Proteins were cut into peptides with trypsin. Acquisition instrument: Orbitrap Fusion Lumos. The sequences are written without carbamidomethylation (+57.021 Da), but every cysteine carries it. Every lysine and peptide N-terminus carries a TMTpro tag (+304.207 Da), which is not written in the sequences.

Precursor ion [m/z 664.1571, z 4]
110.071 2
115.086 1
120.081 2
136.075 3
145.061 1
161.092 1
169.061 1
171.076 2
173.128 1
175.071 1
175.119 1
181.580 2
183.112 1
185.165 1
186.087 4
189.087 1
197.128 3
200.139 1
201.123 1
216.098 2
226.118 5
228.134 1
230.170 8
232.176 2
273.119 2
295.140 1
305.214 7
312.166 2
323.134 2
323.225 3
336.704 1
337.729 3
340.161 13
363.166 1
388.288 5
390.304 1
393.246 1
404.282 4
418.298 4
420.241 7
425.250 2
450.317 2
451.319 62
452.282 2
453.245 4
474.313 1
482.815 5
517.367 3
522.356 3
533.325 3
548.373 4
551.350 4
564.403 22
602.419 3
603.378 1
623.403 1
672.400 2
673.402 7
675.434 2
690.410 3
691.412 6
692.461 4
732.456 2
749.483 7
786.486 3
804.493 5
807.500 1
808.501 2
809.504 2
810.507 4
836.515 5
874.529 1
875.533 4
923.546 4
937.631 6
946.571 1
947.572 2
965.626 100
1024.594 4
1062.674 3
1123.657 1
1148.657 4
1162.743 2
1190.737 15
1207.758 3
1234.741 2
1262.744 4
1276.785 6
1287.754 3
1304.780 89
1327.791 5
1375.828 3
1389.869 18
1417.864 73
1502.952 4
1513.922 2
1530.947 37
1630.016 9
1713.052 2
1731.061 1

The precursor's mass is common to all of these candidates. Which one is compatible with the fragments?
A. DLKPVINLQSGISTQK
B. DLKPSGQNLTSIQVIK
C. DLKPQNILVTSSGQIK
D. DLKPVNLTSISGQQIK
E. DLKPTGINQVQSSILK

C; DLKPQNILVTSSGQIK.

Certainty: 99%
Annotation: [(145.061, "int(SG)"), (161.092, "int(TS-CO)"), (171.076, "int(TS-H2O)"), (173.128, "int(VT-CO)"), (175.071, "int(SS)"), (183.112, "int(VT-H2O)"), (186.087, "int(GQ)"), (189.087, "int(TS)"), (200.139, "int(NI-CO)"), (201.123, "int(VT)"), (226.118, "int(PQ)"), (228.134, "int(NI)"), (273.119, "int(SGQ)"), (305.214, "intact tag"), (340.161, "int(PQN)"), (420.241, "b1"), (451.319, "y1"), (453.245, "int(PQNI)"), (474.313, "b3-H2O^2+"), (533.325, "b2"), (564.403, "y2"), (675.434, "y3-NH3"), (692.461, "y3"), (749.483, "y4"), (836.515, "y5"), (923.546, "y6"), (937.631, "a3"), (965.626, "b3"), (1024.594, "y7"), (1062.674, "b4"), (1123.657, "y8"), (1162.743, "a5"), (1190.737, "b5"), (1276.785, "a6"), (1287.754, "b6-NH3"), (1304.780, "b6"), (1389.869, "a7"), (1417.864, "b7"), (1502.952, "a8"), (1513.922, "b8-NH3"), (1530.947, "b8"), (1630.016, "b9"), (1713.052, "b10-H2O"), (1731.061, "b10")]